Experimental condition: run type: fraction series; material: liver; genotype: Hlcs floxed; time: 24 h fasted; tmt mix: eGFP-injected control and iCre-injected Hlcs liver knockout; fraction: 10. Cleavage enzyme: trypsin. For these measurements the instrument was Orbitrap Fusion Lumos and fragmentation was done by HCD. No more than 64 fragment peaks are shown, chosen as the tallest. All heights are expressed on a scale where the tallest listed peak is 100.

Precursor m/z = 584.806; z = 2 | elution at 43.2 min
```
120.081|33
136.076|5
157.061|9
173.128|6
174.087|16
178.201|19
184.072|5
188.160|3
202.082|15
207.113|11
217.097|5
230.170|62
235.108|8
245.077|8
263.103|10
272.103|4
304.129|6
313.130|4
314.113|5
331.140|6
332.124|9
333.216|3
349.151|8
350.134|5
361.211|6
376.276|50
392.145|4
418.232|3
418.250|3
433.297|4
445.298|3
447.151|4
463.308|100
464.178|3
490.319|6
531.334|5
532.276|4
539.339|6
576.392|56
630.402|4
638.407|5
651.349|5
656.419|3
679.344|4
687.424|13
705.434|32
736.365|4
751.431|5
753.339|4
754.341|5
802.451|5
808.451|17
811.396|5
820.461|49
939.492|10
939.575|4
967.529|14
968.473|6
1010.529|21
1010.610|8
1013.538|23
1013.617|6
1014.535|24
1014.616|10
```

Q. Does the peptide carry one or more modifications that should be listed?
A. Yes. Modification entry: a TMT 6/10/11-plex tag on K8.

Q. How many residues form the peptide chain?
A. Residues: 8.

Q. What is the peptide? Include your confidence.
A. NSFDELSK[+229.1629] (near certain)

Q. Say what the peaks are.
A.
mz,ion
120.081,immonium F
174.087,a2
184.072,b2-H2O
202.082,b2
207.113,int(SF-CO)
217.097,int(SF-H2O)
230.170,whole tag
235.108,int(SF)
245.077,int(DE)
263.103,int(FD)
331.140,b3-H2O
332.124,b3-NH3
349.151,b3
350.134,int(SFD)
376.276,y1
392.145,int(FDE)
445.298,y2-H2O
447.151,b4-NH3
463.308,y2
464.178,b4
576.392,y3
687.424,y4-H2O
705.434,y4
802.451,y5-H2O
820.461,y5
967.529,y6

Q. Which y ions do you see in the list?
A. y1, y2, y3, y4, y5 and y6.

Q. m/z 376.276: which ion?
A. At m/z 376.276 the ion is y1, which denotes the last residue (K), charge 1+.

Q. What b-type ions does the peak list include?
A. b2, b3 and b4.